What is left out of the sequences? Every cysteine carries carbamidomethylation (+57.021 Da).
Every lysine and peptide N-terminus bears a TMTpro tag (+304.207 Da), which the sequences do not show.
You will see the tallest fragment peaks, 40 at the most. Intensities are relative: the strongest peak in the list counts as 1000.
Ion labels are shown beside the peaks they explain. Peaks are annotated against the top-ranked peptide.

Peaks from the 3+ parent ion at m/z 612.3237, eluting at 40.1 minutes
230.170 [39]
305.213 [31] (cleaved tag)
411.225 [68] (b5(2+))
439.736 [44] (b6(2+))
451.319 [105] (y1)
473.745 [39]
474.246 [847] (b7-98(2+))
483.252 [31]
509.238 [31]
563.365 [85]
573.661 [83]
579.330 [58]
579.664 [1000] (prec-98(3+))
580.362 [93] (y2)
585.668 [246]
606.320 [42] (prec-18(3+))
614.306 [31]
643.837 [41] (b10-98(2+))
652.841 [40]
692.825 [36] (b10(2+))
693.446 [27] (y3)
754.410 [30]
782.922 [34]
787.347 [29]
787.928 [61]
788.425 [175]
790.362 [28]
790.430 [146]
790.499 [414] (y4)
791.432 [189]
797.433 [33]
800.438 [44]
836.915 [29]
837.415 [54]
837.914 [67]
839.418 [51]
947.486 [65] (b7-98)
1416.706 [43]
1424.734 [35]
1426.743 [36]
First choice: GSSERGS[Phospho]PIEK
Match confidence: almost certain
Also possible: none
Mods: phosphorylation on S7
Molecular formula: C62[13C]14H130N17[15N]4O28P
Taxon: Homo sapiens
Precursor neutral mass: 1833.949 Da

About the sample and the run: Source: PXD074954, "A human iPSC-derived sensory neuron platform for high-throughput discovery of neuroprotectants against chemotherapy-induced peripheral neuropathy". The specimen is from Homo sapiens. Conditions of this sample: run type: fraction series; extract: Fe-NTA phosphopeptide enrichment; fraction: 5. The sample was digested using trypsin. MS instrument: Orbitrap Ascend | fragmentation: HCD.